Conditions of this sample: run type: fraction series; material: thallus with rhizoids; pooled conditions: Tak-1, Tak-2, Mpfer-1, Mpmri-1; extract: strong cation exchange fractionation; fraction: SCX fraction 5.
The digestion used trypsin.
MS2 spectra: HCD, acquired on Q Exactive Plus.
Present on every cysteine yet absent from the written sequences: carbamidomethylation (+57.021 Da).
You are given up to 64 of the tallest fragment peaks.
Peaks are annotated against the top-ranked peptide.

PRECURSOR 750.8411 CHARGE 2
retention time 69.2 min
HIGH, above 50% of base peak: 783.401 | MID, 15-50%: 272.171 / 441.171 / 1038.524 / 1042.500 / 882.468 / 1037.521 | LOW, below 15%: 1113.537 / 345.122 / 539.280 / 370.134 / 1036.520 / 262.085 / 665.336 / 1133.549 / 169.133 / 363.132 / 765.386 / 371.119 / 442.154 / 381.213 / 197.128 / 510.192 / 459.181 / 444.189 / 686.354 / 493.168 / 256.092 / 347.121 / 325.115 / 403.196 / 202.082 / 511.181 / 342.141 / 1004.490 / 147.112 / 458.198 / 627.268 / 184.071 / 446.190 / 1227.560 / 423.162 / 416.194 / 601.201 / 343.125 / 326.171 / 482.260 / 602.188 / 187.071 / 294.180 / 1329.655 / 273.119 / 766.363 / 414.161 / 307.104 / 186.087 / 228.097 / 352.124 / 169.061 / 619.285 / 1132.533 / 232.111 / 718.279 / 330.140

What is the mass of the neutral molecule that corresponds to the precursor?
1499.668 Da, calculated as (m/z − 1.00728) × 2.

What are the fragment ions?
mz,ion
147.11,y1
169.06,b2-H2O
169.13,internal VP-CO
184.07,internal SN-H2O
186.09,internal NA
187.07,b2
197.13,internal VP
202.08,internal SN
256.09,b3-H2O
273.12,internal SNA
294.18,y2
330.14,internal GSNA
370.13,b4-H2O
371.12,b4-NH3
381.21,y3
403.20,internal PFGT
441.17,b5-H2O
442.15,b5-NH3
459.18,b5
482.26,y4
539.28,y5
601.20,b6-H2O
602.19,b6-NH3
686.35,y6
718.28,b7
765.39,y7-H2O
783.40,y7
882.47,y8
1042.50,y9
1113.54,y10

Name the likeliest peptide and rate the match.
EGSNACVPFGTSFK [99%]

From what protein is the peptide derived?
Uncharacterized protein (AXG93_698s1190, A0A176VEX3), residues 127 to 140 (other genes whose proteins hold it: 1).

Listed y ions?
y1, y2, y3, y4, y5, y6, y7, y8, y9 and y10.